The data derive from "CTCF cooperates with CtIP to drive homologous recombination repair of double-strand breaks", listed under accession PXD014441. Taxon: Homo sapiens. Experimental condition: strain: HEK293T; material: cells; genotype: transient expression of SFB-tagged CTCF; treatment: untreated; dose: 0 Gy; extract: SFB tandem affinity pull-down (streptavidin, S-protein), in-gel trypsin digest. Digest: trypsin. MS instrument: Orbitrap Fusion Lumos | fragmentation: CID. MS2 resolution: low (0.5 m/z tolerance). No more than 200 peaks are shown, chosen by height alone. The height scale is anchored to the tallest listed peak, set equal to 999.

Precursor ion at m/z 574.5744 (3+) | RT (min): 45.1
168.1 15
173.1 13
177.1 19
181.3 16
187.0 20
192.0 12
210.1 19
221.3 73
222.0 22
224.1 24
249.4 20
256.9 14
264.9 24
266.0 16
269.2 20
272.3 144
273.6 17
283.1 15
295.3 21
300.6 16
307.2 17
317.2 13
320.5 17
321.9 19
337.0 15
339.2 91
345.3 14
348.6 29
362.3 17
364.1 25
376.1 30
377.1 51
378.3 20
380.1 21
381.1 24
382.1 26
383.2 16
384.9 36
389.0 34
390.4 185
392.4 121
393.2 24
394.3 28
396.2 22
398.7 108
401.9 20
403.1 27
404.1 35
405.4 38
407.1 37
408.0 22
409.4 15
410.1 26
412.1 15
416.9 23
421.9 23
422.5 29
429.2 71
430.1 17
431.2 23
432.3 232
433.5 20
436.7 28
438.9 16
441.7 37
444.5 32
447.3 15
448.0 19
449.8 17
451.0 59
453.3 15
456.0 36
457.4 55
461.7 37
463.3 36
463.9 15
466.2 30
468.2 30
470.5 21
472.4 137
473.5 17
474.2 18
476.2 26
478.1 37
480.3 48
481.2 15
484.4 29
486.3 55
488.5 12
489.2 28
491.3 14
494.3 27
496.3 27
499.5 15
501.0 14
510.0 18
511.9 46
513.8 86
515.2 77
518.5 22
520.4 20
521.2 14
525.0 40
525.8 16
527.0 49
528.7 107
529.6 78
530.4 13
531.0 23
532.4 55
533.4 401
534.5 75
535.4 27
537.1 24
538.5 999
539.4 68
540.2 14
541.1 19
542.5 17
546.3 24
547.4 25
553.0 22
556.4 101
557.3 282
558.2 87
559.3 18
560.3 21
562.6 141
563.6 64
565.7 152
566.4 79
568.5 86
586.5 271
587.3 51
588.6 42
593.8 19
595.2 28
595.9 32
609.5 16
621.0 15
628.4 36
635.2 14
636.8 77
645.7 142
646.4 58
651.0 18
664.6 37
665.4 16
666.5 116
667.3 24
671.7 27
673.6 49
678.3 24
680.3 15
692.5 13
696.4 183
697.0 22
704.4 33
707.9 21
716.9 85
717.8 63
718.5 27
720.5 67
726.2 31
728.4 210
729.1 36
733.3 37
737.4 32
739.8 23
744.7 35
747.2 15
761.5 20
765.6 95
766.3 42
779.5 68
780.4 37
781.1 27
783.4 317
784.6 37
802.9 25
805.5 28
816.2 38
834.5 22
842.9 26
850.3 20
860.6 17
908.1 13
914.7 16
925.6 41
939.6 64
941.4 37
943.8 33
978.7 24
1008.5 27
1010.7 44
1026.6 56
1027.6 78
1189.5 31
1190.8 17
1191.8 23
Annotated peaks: 272.3 y2 | 432.3 y3 | 533.4 y4 | 696.4 y5 | 783.4 y6 | 392.4 y6^2 | 472.4 y7^2 | 528.7 y8^2 | 666.5 b5 | 779.5 b6 | 390.4 b6^2 | 513.8 b8^2 | 1189.5 b9 | 645.7 b10^2 | 728.4 y11-H2O^2 | 586.5 b9-H2O^2 | 716.9 b11-H2O^2 | 765.6 b12-H2O^2 | 534.5 y4 13C | 780.4 b6 13C | 784.6 y6 13C
Proposed sequence: TFQC(cam)ELC(cam)SYTC(cam)PR [very high]
Modifications: carbamidomethylation on C4, carbamidomethylation on C7 and carbamidomethylation on C11
Precursor mass error: +0.4 ppm
Share of listed intensity explained: 31%
Bond coverage: 7 of 12
Protein's organism: Homo sapiens
Residues whose order the peaks leave open: T1-E5, P12-R13